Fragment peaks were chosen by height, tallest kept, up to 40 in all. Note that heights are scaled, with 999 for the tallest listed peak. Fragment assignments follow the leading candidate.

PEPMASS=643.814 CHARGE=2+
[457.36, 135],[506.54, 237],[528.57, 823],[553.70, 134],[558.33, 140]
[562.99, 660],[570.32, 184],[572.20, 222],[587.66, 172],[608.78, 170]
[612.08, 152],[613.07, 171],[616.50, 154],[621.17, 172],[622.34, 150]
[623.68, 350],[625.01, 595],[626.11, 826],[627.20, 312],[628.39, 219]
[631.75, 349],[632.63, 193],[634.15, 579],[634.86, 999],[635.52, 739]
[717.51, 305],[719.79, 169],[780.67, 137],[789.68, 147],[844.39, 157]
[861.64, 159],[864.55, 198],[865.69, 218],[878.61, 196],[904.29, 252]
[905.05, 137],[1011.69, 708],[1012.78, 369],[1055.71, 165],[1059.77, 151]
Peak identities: y8 at 717.51, y9 at 864.55, y10 at 1011.69, y10^2 at 506.54, b4 at 570.32, p-H2O^2 at 634.86, y10+i at 1012.78
Suggested sequence: FQFM[Oxidation]SAANVAGK
Posterior probability: 90%
Chemical formula: C57H87N15O17S
Cleavages seen: 3 of 11
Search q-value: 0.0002

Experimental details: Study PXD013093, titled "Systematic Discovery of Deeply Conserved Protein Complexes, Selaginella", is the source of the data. Sample species: Selaginella moellendorffii. Recorded for this sample: run type: fraction series; material: green tissue; extract: native protein extract, size exclusion chromatography; fraction: SEC fraction 12. Enzyme: trypsin. The spectra were recorded on Orbitrap Fusion Lumos. Fragment masses are of low resolution, good to about 0.5 m/z.